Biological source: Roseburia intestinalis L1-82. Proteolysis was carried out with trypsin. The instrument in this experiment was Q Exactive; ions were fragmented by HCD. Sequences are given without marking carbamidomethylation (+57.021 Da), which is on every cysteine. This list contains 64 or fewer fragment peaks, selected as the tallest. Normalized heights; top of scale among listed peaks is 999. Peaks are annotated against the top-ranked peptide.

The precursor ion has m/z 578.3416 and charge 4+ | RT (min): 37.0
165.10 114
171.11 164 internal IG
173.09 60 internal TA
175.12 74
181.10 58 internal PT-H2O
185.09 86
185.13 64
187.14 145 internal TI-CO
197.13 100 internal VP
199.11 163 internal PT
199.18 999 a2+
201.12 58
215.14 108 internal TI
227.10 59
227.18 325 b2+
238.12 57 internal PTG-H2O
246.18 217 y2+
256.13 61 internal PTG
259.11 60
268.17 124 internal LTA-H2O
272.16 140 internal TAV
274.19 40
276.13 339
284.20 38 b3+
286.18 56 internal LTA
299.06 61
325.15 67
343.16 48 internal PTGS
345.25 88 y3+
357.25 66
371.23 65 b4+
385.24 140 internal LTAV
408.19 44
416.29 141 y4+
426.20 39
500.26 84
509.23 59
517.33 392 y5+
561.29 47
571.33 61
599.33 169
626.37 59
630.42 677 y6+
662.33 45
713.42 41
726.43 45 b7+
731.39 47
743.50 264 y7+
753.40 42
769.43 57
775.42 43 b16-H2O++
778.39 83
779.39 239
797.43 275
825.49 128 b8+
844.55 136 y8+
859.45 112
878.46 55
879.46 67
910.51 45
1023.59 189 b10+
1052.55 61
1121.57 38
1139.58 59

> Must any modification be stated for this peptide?
None.

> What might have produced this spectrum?
LIGSAQRVPTPTGSTTILTAVVK
Assignment confidence: 99%

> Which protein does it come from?
Glyceraldehyde-3-phosphate dehydrogenase (gap, C7GDN3), residues 230 to 252.

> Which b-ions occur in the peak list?
b2, b3, b4, b7, b8 and b10.

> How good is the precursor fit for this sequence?
The theoretical m/z is 578.3402, which gives an error of +2.4 ppm.